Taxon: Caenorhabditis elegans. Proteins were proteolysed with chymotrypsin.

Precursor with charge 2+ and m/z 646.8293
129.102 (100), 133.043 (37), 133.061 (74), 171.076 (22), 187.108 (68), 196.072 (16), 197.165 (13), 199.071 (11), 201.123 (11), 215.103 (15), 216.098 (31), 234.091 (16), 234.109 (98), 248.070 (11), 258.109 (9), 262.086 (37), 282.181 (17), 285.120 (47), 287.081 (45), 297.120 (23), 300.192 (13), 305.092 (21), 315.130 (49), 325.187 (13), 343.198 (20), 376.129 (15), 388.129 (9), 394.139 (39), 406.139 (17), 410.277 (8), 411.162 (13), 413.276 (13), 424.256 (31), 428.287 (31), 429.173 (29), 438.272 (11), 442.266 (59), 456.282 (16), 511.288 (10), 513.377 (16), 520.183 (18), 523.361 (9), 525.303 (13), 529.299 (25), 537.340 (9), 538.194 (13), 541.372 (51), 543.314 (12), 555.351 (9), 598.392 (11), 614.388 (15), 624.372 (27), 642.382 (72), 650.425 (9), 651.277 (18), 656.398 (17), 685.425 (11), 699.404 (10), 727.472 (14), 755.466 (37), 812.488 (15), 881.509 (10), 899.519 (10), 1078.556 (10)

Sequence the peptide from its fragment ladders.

The precursor has m/z 646.8293 and charge 2+, which gives a neutral mass of 1291.644 Da.

y-ion ladder, read starting at the C-terminus, from H2O plus a proton (19.018):
y1 133.061: +114.043 = N
y2 234.109: +101.048 = T
y3 394.139: +160.030 = C(+57.02)
y5 538.194: +144.055 = a gap that could be G + S
y6 651.277: +113.083 = L/I
y 1078.556: +427.279 = a gap of unknown composition
MH+ - last y ion: 214.10 = a gap that could be D + V

In the b series, reading runs from the N-terminus and begins at a proton (1.007):
b2 215.103: +214.096 = a gap that could be D + V
b3 343.198: +128.095 = K
b4 442.266: +99.068 = V
b5 529.299: +87.033 = S
b6 642.382: +113.083 = L/I
b7 755.466: +113.084 = L/I
b8 812.488: +57.022 = G
b9 899.519: +87.031 = S
The whole peptide (MH+ - H2O) lies 375.12 above the last b ion, matching a gap of unknown composition

These steps get as far as <214.096>KVSLLGSC[Carbamidomethyl]TN, leaving the gaps open. I and L are not distinguished.

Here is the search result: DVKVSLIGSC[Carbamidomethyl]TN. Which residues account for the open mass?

214.096 Da is DV, whose residues add up to 214.095.
Whole peptide: calculated 1291.644 Da, measured 1291.644.

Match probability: 99%
Ions assigned:
133.06: y1
234.11: y2
394.14: y3
538.19: y5
651.28: y6
1078.56: y10
215.10: b2
343.20: b3
442.27: b4
529.30: b5
642.38: b6
755.47: b7
812.49: b8
899.52: b9
216.10: y2-18
376.13: y3-18
520.18: y5-18
325.19: b3-18
424.26: b4-18
511.29: b5-18
624.37: b6-18
881.51: b9-18
187.11: a2
614.39: a6
727.47: a7
201.12: internal SL
234.09: internal C[Carbamidomethyl]T-28
248.07: internal SC[Carbamidomethyl]
262.09: internal C[Carbamidomethyl]T
282.18: internal VSL-18
287.08: internal GSC[Carbamidomethyl]-18
300.19: internal VSL
305.09: internal GSC[Carbamidomethyl]
406.14: internal GSC[Carbamidomethyl]T
413.28: internal VSLI
428.29: internal KVSL
133.04: imm(C(cam))